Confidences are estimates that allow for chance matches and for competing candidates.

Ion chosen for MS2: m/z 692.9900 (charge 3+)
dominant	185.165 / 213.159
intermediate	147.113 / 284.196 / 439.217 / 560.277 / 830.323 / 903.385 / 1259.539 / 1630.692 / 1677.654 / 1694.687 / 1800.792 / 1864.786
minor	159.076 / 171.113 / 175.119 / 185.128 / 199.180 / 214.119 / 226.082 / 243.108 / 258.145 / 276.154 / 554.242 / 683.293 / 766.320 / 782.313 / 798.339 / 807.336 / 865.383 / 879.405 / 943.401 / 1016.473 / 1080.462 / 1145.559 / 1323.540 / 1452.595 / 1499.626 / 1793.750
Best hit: VLAVNQENEHLM(+15.99)EDYEK
Conf.: 99%
Modifications: oxidation on M12 | Elemental formula: C88H137N23O33S | Calculated monoisotopic mass: 2075.9470 Da | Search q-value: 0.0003 | Taxon: Homo sapiens
Fragment assignments:
y1: 147.113
int(AV): 171.113
int(LA): 185.128
a2: 185.165
b2: 213.159
int(VN): 214.119
int(NQ): 243.108
y2-H2O: 258.145
y2: 276.154
b3: 284.196
y3: 439.217
y4: 554.242
y5: 683.293
y6-CH4SO: 766.320
y12-NH3++: 782.313
y6: 830.323
y7-CH4SO: 879.405
y7: 943.401
y8: 1080.462
y10: 1323.540
y11: 1452.595
y13-CH4SO: 1630.692
y13-NH3: 1677.654
y13: 1694.687
y14: 1793.750
y15-CH4SO: 1800.792
y15: 1864.786

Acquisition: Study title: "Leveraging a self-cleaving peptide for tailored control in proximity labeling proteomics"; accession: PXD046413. In terms of species, the sample is from Homo sapiens. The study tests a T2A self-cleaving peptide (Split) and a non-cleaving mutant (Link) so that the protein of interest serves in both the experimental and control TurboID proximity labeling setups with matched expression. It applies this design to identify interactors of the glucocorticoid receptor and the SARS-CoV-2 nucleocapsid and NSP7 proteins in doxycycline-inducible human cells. Experimental condition: material: cells; extract: streptavidin pull-down of biotinylated proteins. Digestion enzyme: trypsin. Acquired on Q Exactive HF. Where isotope peaks gave a fragment's charge, it was converted to its singly charged m/z.